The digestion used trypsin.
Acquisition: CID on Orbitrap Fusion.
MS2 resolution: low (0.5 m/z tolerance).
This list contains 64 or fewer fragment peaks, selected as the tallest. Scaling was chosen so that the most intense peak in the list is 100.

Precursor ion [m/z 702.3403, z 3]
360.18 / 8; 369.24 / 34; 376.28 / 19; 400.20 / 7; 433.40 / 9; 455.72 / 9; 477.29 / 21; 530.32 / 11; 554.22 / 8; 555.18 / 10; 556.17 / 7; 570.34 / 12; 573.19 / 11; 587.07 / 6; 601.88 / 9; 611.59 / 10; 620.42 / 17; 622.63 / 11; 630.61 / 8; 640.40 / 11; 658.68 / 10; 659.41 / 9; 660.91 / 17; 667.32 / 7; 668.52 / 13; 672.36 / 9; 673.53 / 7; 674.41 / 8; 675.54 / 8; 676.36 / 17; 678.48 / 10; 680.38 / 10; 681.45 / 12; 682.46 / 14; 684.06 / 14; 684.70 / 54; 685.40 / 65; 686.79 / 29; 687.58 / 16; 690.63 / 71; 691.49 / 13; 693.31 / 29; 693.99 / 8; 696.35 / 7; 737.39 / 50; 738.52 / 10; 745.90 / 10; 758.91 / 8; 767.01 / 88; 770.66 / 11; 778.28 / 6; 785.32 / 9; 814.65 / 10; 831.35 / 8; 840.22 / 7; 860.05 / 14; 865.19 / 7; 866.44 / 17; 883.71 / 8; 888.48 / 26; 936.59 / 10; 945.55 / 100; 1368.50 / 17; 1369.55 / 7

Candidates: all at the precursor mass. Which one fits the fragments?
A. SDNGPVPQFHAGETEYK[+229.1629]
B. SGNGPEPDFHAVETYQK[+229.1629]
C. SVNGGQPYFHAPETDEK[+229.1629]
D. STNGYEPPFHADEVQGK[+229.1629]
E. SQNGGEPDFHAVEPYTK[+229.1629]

Candidate E. Matches among the b and y ions: 6 for A, 5 for B, 5 for C, 8 for D and 22 for E.

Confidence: firm, 99%
Explained peaks: 376.28 is y1, 477.29 is y2, 640.40 is y3, 737.39 is y4, 369.24 is y4++, 866.44 is y5, 660.91 is y9++, 767.01 is y11++, 831.35 is y12++, 860.05 is y13++, 888.48 is y14++, 945.55 is y15++, 630.61 is y15+++, 573.19 is b6, 785.32 is b8, 620.42 is b12++, 1368.50 is b13, 684.70 is b13++, 936.59 is y15-H2O++, 555.18 is b6-H2O, 696.35 is parent-H2O+++, 738.52 is y4 13C, 1369.55 is b13 13C